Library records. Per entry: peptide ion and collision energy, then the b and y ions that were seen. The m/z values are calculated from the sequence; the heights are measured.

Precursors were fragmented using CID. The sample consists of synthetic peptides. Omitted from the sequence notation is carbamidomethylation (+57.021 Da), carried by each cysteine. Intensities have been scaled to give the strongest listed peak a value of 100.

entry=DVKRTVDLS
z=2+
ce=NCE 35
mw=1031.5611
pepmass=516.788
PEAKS
215.103, int 6 [b2]
219.134, int 6 [y2]
300.677, int 3 [b5++]
334.161, int 3 [y3]
343.198, int 3 [b3]
350.211, int 10 [b6++]
407.725, int 44 [b7++]
409.740, int 25 [y7++]
433.229, int 7 [y4]
459.274, int 100 [y8++]
464.267, int 59 [b8++]
499.299, int 46 [b4]
534.277, int 4 [y5]
600.346, int 16 [b5]
690.378, int 19 [y6]
699.415, int 18 [b6]
814.442, int 16 [b7]
818.473, int 12 [y7]
927.526, int 3 [b8]

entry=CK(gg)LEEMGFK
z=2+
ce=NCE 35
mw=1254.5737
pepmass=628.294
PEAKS
241.625, int 4 [y4++]
294.181, int 7 [y2]
323.155, int 4 [b4++]
351.203, int 20 [y3]
370.668, int 13 [y6++]
387.676, int 4 [b5++]
403.176, int 20 [b2]
427.210, int 2 [y7++]
453.196, int 9 [b6++]
481.707, int 10 [b7++]
482.243, int 52 [y4]
516.260, int 25 [b3]
548.279, int 12 [y8++]
555.241, int 12 [b8++]
611.286, int 96 [y5]
645.302, int 7 [b4]
740.328, int 53 [y6]
774.345, int 15 [b5]
853.412, int 100 [y7]
905.386, int 10 [b6]
962.407, int 5 [b7]
1095.550, int 1 [y8]
1109.475, int 19 [b8]

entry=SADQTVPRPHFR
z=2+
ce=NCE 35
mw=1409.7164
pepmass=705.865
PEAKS
274.103, int 1 [b3]
322.187, int 1 [y2]
405.230, int 3 [y6++]
454.764, int 3 [y7++]
503.210, int 2 [b5]
505.288, int 3 [y8++]
556.299, int 17 [y4]
569.317, int 100 [y9++]
602.278, int 1 [b6]
618.810, int 3 [b11++]
626.831, int 3 [y10++]
662.349, int 4 [y11++]
809.453, int 5 [y6]
855.432, int 9 [b8]
1089.544, int 3 [b10]
1236.612, int 8 [b11]

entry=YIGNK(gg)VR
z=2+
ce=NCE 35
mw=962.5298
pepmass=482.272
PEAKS
175.119, int 2 [y1]
274.187, int 5 [y2]
277.155, int 18 [b2]
334.176, int 2 [b3]
344.198, int 10 [y5++]
400.741, int 9 [y6++]
448.219, int 2 [b4]
516.325, int 5 [y3]
630.368, int 5 [y4]
687.390, int 100 [y5]
690.357, int 3 [b5]
789.425, int 3 [b6]
800.474, int 1 [y6]

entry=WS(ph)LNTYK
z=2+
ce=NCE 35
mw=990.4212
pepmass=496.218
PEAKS
147.113, int 12 [y1]
310.176, int 34 [y2]
319.679, int 3 [y5++]
354.085, int 50 [b2]
403.178, int 33 [y6++]
411.224, int 44 [y3]
467.169, int 40 [b3]
525.267, int 43 [y4]
581.212, int 14 [b4]
638.351, int 100 [y5]
682.260, int 6 [b5]
805.349, int 80 [y6]
845.323, int 11 [b6]